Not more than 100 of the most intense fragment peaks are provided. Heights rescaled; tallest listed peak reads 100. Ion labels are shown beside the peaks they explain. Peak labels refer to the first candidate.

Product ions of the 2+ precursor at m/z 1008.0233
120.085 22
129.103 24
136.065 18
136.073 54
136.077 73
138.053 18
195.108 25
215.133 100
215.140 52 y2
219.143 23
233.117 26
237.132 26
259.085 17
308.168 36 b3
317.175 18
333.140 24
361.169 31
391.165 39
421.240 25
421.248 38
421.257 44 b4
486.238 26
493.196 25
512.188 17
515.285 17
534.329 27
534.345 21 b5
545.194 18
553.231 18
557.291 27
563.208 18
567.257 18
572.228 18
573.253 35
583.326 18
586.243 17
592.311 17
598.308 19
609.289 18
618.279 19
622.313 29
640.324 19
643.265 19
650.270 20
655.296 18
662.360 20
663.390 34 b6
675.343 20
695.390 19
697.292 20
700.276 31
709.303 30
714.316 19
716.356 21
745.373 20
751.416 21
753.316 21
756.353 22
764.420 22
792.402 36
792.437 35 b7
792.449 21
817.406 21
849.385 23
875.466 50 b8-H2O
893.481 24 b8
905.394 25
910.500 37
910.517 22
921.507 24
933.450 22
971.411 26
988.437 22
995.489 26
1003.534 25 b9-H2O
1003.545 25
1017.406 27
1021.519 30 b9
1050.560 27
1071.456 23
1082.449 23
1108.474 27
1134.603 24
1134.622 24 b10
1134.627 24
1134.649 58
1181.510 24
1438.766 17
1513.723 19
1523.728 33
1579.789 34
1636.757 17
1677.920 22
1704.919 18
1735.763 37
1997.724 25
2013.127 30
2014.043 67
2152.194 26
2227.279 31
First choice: AVHIIEETQLFQDFEPV
P(correct): 90%
PTMs: none
Calculated mass: 2014.0048 Da
Intensity explained: 14%
Bonds covered: 9 of 16
Measured neutral mass: 2014.032 Da

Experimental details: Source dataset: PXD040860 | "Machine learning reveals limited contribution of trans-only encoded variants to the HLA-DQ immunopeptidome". The sample is from Homo sapiens. Conditions of this sample: run type: fraction series; strain: IHW09013; material: HLA-homozygous B lymphoblastoid cells; medium: RPMI with 15% fetal bovine serum and sodium pyruvate; extract: HLA-DQ-bound peptides (SPVL3 antibody affinity eluate); fraction: RP-HPLC fraction 26. The peptides were not produced by a protease digestion step. The instrument in this experiment was TripleTOF 5600.